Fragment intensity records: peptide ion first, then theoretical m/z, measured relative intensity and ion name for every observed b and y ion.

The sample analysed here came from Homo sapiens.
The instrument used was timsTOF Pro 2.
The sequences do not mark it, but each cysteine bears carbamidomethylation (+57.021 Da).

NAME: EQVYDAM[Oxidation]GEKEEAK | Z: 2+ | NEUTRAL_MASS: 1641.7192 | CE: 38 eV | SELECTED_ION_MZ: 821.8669
    Peak m/z       I(rel)   assignment
     258.108           62           b2
     347.193           56           y3
     357.177          100           b3
     476.235           29           y4
     604.330           73           y5
     635.267           57           b5
     706.304           84           b6
     790.394           81           y7
     853.340           70           b7
     937.430           51           y8
    1008.467           13           y9
    1039.404           31           b9
    1123.494           51          y10
    1167.499           62          b10
    1286.557           47          y11
    1425.584           27          b12
    1496.621           36          b13

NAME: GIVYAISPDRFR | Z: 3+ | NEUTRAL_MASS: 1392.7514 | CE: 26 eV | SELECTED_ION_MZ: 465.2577
    Peak m/z       I(rel)   assignment
     270.181           14           b3
     322.187           21           y2
     345.688           14         y5++
     433.245           31           b4
     445.746           16         y7++
     478.288           34           y3
     481.264           48         y8++
     504.282            8           b5
     562.796          100         y9++
     593.315           15           y4
     612.330           71        y10++
     617.366           17           b6
     668.872           30        y11++
     690.368           20           y5
     777.400           14           y6
     890.484           12           y7
     961.521            4           y8

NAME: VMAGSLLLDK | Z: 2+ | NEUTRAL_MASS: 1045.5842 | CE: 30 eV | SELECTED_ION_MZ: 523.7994
    Peak m/z       I(rel)   assignment
     231.116           26           b2
     302.153           25           b3
     375.224           20           y3
     488.308           20           y4
     559.291            3           b6
     601.392            6           y5
     672.375           23           b7
     688.424           10           y6
     745.445           33           y7
     816.483          100           y8
     947.523           21           y9

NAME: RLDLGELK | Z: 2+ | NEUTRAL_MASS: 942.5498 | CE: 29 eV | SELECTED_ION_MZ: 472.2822
    Peak m/z       I(rel)   assignment
     260.197           45           y2
     270.192           17           b2
     385.219           22           b3
     498.303           28           b4
     555.325           16           b5
     559.345           19           y5
     674.372           12           y6
     684.367          100           b6
     787.456           18           y7
     797.452           41           b7

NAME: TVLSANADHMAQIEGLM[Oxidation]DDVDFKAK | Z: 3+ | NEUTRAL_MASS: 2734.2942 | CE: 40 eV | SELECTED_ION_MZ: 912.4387
    Peak m/z       I(rel)   assignment
     401.239           58           b4
     493.313           28           y4
     542.753           65         y9++
     608.340           57           y5
     620.293           52        b12++
     627.805           33        y11++
     657.357           96           b7
     676.835           86        b13++
     692.327          100        y12++
     707.409           11           y6
     772.384           31           b8
     822.436           47           y7
     826.409           36        b16++
     913.937           73        y16++
     937.463           19           y8
    1084.498           22           y9
    1132.520           55        y20++
    1211.554           74        y22++
    1239.579           51          b12
    1254.604           41          y11
    1268.096           65        y23++
    1317.630           10        y24++
    1352.663           26          b13
    1383.646           56          y12